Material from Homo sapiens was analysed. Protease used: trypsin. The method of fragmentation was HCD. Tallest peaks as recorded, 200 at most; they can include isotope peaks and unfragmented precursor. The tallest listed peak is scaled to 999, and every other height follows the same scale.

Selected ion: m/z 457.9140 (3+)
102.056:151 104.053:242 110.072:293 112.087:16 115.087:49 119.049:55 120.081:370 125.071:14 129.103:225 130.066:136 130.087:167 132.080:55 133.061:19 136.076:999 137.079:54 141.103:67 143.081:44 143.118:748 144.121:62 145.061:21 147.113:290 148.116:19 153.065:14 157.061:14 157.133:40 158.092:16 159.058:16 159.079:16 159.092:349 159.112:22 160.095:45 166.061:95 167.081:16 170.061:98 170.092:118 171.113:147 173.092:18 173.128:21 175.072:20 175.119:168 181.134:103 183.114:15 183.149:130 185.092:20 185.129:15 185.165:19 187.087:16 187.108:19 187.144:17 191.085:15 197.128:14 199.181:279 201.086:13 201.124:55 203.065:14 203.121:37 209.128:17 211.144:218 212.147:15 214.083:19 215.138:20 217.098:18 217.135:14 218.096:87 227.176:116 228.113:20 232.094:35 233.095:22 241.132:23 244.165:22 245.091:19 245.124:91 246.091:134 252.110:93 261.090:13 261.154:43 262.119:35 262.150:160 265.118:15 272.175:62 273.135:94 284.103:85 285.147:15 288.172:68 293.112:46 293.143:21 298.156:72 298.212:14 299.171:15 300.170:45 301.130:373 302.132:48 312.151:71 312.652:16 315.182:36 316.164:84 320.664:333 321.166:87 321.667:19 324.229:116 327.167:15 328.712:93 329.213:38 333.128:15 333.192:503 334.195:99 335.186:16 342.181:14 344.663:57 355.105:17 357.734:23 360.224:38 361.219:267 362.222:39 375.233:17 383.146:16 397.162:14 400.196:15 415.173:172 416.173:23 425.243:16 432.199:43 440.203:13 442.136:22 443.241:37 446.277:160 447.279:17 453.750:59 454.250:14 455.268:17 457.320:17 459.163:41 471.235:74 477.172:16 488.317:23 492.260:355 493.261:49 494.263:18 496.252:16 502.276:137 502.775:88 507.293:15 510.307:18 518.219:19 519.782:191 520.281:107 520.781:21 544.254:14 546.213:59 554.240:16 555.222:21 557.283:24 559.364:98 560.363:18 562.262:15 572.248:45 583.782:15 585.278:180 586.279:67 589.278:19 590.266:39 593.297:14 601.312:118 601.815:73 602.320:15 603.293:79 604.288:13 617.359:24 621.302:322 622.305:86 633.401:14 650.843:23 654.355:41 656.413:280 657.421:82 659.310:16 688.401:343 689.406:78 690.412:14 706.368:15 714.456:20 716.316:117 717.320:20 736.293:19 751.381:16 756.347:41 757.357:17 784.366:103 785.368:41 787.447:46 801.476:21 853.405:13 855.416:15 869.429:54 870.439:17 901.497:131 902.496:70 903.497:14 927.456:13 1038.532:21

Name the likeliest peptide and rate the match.
AVYHNMPLIWK - 99%

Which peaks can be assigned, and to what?
immonium Y = 136.076; a2 = 143.118; y2 = 333.192; internal YH = 301.130; immonium W = 159.092; immonium H = 110.072; y1 = 147.113; y5 = 656.413; internal LI-CO = 199.181; immonium M = 104.053; y1-H2O = 129.103; internal PL = 211.144; y8^2+ = 519.782; b5 = 585.278; internal YHN = 415.173; y1-NH3 = 130.087; y3 = 446.277; b2 = 171.113; internal NM = 246.091; y7 = 901.497; internal PL-CO = 183.149; y9^2+ = 601.312; b6 = 716.316; internal LI = 227.176; internal PLI = 324.229; y8^2+ 13C = 520.281; y2 13C = 334.195; y4 = 559.364; internal YH-CO = 273.135; y5^2+ = 328.712; internal HN = 252.110; internal NM-CO = 218.096; b3-H2O = 316.164; y5 13C = 657.421; b4 = 471.235; y9^2+ 13C = 601.815; y7 13C = 902.496; b5 13C = 586.279; internal IW-CO = 272.175; a2 13C = 144.121; internal YHNM = 546.213; immonium Y 13C = 137.079; internal YH 13C = 302.132; y6 = 787.447; internal IW = 300.170; immonium W 13C = 160.095; y5^2+ 13C = 329.213; a4 = 443.241; y2-H2O = 315.182; a5 = 557.283; internal YHN 13C = 416.173; y10^2+ = 650.843; y8^2+ 13C2 = 520.781; b5^2+ = 293.143; b6 13C = 717.320; y1 13C = 148.116; internal PLIW = 510.307; y4 13C = 560.363; y3 13C = 447.279; internal MPLI = 455.268; internal VYH = 400.196; internal PL 13C = 212.147; y9^2+ 13C2 = 602.320; y7 13C2 = 903.497

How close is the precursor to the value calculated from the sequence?
m/z calculated: 457.9129. Resulting error: +2.4 ppm.

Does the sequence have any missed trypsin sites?
Count: 0.

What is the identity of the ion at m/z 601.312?
The peak at m/z 601.312 is the ion y9^2+, which here means the last 9 residues (YHNMPLIWK), charge 2+.